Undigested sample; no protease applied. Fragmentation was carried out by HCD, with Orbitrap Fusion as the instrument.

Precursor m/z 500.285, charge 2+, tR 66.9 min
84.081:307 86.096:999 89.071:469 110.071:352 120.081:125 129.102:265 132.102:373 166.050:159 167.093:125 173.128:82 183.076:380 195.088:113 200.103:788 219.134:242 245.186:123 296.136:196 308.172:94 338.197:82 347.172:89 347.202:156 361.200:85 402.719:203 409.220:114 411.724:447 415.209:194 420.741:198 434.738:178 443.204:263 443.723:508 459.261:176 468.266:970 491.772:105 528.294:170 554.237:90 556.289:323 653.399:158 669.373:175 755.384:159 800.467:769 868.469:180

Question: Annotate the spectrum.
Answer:
L/I immonium	86.096
H immonium	110.071
F immonium	120.081
y1	132.102
internal-GH-CO	167.093
b2-NH3	183.076
internal-GH	195.088
b2	200.103
y2	245.186
internal-TGH	296.136
internal-GHI	308.172
b3	347.172
internal-TGHI	409.220
b8(2+)	434.738
internal-FTGH	443.204
prec-NH3(2+)	491.772
y6	653.399
b7	755.384
y7	800.467
b8	868.469

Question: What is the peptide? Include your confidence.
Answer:
#1 AQFTGHIIL 99%

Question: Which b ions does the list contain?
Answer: b2, b3, b7 and b8.

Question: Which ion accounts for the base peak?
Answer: m/z: 86.096 | Ion: L/I immonium | Description: the immonium ion of leucine or isoleucine